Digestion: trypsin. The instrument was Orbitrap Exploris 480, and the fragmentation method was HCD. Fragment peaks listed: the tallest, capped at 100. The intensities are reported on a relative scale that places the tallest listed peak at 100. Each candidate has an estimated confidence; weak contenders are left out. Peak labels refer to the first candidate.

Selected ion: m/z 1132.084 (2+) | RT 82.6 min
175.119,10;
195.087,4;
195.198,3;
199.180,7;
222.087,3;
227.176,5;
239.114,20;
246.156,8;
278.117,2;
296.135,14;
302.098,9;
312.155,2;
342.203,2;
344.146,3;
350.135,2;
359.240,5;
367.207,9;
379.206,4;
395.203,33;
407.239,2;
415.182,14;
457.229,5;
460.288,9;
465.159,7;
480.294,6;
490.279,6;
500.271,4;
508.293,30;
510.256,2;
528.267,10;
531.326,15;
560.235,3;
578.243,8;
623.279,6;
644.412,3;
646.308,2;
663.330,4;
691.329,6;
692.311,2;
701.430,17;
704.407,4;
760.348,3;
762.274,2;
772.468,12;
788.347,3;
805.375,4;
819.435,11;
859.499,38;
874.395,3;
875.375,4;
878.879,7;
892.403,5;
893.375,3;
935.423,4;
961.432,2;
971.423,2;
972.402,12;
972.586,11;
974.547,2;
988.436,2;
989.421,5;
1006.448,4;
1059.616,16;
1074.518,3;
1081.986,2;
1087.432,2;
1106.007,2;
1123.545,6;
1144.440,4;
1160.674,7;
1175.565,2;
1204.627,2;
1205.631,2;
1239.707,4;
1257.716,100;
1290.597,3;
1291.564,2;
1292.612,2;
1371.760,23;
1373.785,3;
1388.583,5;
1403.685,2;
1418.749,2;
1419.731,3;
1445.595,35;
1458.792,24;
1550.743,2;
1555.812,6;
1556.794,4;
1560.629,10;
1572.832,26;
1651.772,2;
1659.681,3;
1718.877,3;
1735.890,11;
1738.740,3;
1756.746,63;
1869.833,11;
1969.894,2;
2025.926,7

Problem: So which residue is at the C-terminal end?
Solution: Arginine, symbol R.

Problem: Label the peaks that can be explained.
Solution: 175.119 -> y1, 199.180 -> a2, 227.176 -> b2, 246.156 -> y2, 302.098 -> int DDA, 342.203 -> b3, 344.146 -> int IDD, 350.135 -> int DAY, 359.240 -> y3, 415.182 -> int IDDA, 457.229 -> b4, 460.288 -> y4, 465.159 -> int DDAY, 500.271 -> a5, 510.256 -> b5-H2O, 528.267 -> b5, 531.326 -> y5, 644.412 -> y6, 691.329 -> b6, 701.430 -> y7, 772.468 -> y8, 788.347 -> b7-NH3, 805.375 -> b7, 859.499 -> y9, 874.395 -> b8-H2O, 875.375 -> b8-NH3, 892.403 -> b8, 972.586 -> y10, 988.436 -> b9-H2O, 989.421 -> b9-NH3, 1006.448 -> b9, 1059.616 -> y11, 1160.674 -> y12, 1239.707 -> y13-H2O, 1257.716 -> y13, 1371.760 -> y14, 1458.792 -> y15, 1555.812 -> y16-NH3, 1572.832 -> y16, 1718.877 -> y17-NH3, 1735.890 -> y17

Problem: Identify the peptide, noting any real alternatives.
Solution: {"LIDDAYNSNPTSLSAGLATLAR": "99%"}
Probable second peptide in the scan: THGVLPVDGPFGDFSDDEGFR (2+, m/z 1132.52): 239.114 -> b2, 296.135 -> b3, 379.206 -> y3, 395.203 -> b4, 623.279 -> y5, 704.407 -> b7, 819.435 -> b8, 972.402 -> y8, 1087.432 -> y9, 1388.583 -> y12, 1445.595 -> y13, 1560.629 -> y14, 1756.746 -> y16, 1869.833 -> y17, 2025.926 -> y19